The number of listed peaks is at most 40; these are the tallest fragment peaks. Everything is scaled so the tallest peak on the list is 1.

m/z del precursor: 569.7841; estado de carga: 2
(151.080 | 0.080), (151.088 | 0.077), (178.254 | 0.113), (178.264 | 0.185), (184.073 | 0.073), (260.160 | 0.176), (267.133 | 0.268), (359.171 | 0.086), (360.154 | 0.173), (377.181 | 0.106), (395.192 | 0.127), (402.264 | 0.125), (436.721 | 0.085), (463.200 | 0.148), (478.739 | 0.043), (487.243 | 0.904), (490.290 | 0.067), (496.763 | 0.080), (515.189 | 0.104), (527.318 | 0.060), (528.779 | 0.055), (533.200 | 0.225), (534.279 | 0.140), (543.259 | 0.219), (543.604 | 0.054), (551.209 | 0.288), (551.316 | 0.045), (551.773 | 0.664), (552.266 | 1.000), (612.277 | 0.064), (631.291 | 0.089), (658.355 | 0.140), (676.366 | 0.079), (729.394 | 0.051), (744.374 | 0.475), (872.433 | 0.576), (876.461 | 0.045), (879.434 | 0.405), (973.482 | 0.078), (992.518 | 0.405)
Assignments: [(267.133, "y2 +TF"), (395.192, "y3 +Q"), (676.366, "y6 +PAI"), (463.200, "b4"), (631.291, "b6 +PA"), (744.374, "b7 +I"), (872.433, "b8 +Q"), (973.482, "b9 +T"), (377.181, "y3-H2O"), (658.355, "y6-H2O"), (729.394, "y7-H2O"), (876.461, "y8-H2O")]
Match: M(+15.99)PFAPAIQTF (confident, 99%)
Calculated monoisotopic mass: 1137.5529 Da; Precursor error: +0.7 ppm; Share of listed intensity explained: 27%; Backbone bonds with an ion: 5 of 9; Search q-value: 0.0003; From protein: Ubiquitin-like modifier-activating enzyme 7 (UBA7, P41226); Position in protein: 897-906; Neutral mass: 1137.554 Da

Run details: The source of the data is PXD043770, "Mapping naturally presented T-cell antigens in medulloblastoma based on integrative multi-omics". This sample is of Homo sapiens origin. Conditions of this sample: material: brain tumor tissue; clinical group: medulloblastoma; extract: HLA class I immunoprecipitation (W6/32). Digestion enzyme: none used. MS2 spectra: CID, acquired on Orbitrap Fusion Lumos.